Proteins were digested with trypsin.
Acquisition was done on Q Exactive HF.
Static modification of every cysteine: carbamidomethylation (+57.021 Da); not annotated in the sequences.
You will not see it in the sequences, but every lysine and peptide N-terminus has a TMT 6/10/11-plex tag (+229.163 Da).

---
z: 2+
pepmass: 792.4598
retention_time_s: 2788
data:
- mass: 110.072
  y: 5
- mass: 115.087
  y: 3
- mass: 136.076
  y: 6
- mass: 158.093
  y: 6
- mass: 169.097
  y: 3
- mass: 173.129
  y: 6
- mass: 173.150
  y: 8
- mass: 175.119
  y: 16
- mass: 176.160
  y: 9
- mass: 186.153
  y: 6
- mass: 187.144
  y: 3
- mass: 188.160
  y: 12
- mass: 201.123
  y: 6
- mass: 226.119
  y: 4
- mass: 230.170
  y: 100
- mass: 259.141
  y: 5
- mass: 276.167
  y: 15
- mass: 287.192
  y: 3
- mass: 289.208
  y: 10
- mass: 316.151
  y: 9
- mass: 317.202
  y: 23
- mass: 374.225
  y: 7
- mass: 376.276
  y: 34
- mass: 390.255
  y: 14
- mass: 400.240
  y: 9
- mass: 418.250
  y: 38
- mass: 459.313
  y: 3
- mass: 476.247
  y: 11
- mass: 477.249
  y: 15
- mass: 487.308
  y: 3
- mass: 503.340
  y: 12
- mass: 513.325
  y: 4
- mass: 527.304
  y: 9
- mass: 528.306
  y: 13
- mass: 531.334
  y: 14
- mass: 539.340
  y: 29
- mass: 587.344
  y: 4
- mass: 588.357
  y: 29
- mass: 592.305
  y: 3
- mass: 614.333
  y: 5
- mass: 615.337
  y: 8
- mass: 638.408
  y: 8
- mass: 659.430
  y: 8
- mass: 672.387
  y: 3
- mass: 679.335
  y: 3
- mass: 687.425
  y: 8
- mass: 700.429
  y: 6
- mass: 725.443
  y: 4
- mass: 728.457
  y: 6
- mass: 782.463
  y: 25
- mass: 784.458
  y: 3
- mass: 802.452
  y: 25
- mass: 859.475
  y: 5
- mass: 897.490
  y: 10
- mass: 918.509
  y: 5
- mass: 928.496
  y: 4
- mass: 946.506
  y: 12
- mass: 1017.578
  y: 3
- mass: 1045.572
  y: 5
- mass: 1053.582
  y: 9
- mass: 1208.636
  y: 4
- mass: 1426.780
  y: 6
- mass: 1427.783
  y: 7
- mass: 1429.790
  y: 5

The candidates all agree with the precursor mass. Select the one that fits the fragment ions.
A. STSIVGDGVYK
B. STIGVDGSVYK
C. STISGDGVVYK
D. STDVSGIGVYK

B
b and y ions that find a matching peak: 8 for A, 17 for B, 10 for C and 8 for D.

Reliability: 99%
Fragment assignments: 136.076 = Imm-Y | 230.170 = intact tag | 289.208 = a1 | 317.202 = b1 | 376.276 = y1 | 390.255 = a2 | 400.240 = b2-H2O | 418.250 = b2 | 503.340 = a3 | 513.325 = b3-H2O | 531.334 = b3 | 539.340 = y2 | 588.357 = b4 | 638.408 = y3 | 659.430 = a5 | 687.425 = b5 | 725.443 = y4 | 782.463 = y5 | 802.452 = b6 | 859.475 = b7 | 897.490 = y6 | 918.509 = a8 | 928.496 = b8-H2O | 946.506 = b8 | 1017.578 = a9 | 1045.572 = b9 | 1053.582 = y8 | 1208.636 = b10